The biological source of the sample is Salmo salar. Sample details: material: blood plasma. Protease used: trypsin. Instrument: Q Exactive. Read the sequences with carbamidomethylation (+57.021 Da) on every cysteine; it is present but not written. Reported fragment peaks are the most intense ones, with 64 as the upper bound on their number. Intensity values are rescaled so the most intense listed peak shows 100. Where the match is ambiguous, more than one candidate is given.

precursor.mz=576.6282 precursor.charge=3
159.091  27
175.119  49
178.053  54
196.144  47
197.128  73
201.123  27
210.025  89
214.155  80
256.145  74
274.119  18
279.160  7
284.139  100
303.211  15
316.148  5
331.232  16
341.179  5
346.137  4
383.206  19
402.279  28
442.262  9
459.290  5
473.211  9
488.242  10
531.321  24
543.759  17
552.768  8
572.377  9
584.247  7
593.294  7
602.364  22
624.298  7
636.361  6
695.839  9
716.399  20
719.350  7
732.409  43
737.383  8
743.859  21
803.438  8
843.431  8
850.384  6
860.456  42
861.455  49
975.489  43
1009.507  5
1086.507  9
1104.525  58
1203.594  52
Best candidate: QLPWVEDGSNAEVKR
Match confidence: secure
Runners-up: none in contention
Elemental formula: C75H118N22O25
Share of listed intensity explained: 59%
Bonds covered: 12 of 14
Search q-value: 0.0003
Precursor neutral mass: 1726.863 Da
Order not shown by the fragments: Q1-L2, P3-W4
Peaks accounted for: {"175.119": "y1", "303.211": "y2", "402.279": "y3", "531.321": "y4", "602.364": "y5", "716.399": "y6", "803.438": "y7", "860.456": "y8", "975.489": "y9", "488.242": "y9^2", "1104.525": "y10", "552.768": "y10^2", "1203.594": "y11", "743.859": "y13^2", "843.431": "y8-NH3", "1086.507": "y10-H2O", "543.759": "y10-H2O^2", "593.294": "y11-H2O^2", "214.155": "a2", "256.145": "internal PW-CO", "284.139": "internal PW", "383.206": "internal PWV", "159.091": "immonium W"}